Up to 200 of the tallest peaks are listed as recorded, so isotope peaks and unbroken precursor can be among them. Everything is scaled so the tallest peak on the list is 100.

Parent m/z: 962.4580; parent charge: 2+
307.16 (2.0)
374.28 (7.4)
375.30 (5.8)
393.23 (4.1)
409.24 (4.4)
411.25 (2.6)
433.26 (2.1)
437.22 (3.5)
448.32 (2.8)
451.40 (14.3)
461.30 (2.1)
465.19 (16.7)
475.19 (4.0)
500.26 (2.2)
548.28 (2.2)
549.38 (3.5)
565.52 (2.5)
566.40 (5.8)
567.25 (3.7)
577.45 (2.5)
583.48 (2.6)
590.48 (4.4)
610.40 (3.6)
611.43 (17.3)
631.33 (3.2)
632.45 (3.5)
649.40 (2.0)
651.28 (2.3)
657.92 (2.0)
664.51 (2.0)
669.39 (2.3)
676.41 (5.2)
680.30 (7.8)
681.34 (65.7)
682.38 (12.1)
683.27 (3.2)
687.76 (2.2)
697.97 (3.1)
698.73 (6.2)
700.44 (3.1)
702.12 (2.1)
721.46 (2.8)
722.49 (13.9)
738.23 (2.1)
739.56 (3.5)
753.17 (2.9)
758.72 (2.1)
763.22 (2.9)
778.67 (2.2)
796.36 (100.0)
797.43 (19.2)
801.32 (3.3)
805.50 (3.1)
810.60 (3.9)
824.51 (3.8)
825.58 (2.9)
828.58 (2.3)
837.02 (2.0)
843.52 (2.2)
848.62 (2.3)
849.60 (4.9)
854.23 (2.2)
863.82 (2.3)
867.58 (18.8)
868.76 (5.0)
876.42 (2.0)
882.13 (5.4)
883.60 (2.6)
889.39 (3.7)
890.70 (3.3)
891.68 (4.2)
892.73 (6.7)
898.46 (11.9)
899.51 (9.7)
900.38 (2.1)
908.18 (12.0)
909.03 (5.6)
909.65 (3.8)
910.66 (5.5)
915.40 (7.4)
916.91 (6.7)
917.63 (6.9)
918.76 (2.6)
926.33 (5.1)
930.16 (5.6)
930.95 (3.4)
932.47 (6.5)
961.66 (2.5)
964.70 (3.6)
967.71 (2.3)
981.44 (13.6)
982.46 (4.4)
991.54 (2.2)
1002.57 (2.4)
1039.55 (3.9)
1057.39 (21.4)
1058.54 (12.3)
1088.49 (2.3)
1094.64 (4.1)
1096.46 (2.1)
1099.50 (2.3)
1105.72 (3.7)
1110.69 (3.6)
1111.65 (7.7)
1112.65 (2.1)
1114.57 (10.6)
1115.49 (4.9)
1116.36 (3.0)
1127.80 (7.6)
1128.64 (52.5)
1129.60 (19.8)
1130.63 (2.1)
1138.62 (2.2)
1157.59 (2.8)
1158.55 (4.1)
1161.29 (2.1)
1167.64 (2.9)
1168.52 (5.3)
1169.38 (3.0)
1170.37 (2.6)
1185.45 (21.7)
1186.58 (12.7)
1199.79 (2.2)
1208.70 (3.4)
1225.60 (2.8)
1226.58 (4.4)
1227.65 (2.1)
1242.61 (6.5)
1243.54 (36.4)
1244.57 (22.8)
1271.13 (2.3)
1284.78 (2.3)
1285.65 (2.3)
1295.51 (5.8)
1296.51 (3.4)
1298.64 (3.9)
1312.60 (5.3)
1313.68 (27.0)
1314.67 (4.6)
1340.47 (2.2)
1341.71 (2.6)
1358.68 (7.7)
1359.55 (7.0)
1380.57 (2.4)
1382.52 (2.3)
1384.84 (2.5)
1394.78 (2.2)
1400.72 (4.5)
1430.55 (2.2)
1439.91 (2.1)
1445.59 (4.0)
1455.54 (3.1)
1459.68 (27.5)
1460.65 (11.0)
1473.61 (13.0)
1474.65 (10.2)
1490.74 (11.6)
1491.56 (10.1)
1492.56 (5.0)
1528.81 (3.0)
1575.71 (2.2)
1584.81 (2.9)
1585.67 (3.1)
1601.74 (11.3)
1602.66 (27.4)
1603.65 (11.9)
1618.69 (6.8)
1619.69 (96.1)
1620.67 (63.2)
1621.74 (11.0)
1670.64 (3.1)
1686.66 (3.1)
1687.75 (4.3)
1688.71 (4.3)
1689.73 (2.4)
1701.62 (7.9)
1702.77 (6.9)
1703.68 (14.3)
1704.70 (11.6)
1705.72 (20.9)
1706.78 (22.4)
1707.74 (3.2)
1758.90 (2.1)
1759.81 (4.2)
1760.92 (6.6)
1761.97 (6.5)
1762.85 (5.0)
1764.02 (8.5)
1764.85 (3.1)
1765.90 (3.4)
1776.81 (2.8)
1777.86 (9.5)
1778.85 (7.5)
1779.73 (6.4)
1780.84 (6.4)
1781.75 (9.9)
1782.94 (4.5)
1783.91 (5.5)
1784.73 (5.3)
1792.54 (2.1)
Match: [iTRAQ8plex]-C[Carbamidomethyl]TDDFNGAQC[Carbamidomethyl]K[iTRAQ8plex] (confidence 0.99)
Modified residues: an iTRAQ 8-plex tag on the N-terminus, carbamidomethylation on C1, carbamidomethylation on C10 and an iTRAQ 8-plex tag on K11
Mass error: -3.2 ppm
Share of listed intensity explained: 43%
Bond coverage: 10 of 10
Observed mass: 1922.901 Da
Assigned peaks:
m/z 796.36: b4+
m/z 681.34: b3+
m/z 1128.64: y7+
m/z 1243.54: y8+
m/z 1459.68: y10+
m/z 1313.68: b9+
m/z 1244.57: y8+ M+1
m/z 1185.45: b8+
m/z 1057.39: b6+
m/z 1129.60: y7+ M+1
m/z 797.43: b4+ M+1
m/z 867.58: y5+
m/z 611.43: y2+
m/z 465.19: b1+
m/z 451.40: y1+
m/z 722.49: y3-NH3+
m/z 981.44: y6+
m/z 1473.61: b10+
m/z 1186.58: b8+ M+1
m/z 1058.54: b6+ M+1
m/z 682.38: b3+ M+1
m/z 1460.65: y10+ M+1
m/z 1114.57: b7+
m/z 1474.65: b10+ M+1
m/z 1358.68: y9+
m/z 1359.55: y9+ M+1
m/z 566.40: b2+
m/z 1168.52: b8-NH3+
m/z 868.76: y5+ M+1
m/z 1115.49: b7+ M+1
m/z 1314.67: b9+ M+1
m/z 982.46: y6+ M+1
m/z 810.60: y4+
m/z 1039.55: b6-H2O+
m/z 739.56: y3+
m/z 437.22: a1+
m/z 1169.38: b8-NH3+ M+1
m/z 1225.60: y8-H2O+
m/z 548.28: b2-H2O+
m/z 1096.46: b7-H2O+

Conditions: The sample derives from Rattus rattus. Sample conditions: material: INS-1E insulinoma cells; strain: INS-1E. The peptides come from proteins digested with trypsin. Fragmentation by CID; spectra measured on LTQ Orbitrap Velos. Fragment m/z values are accurate only to about 0.5.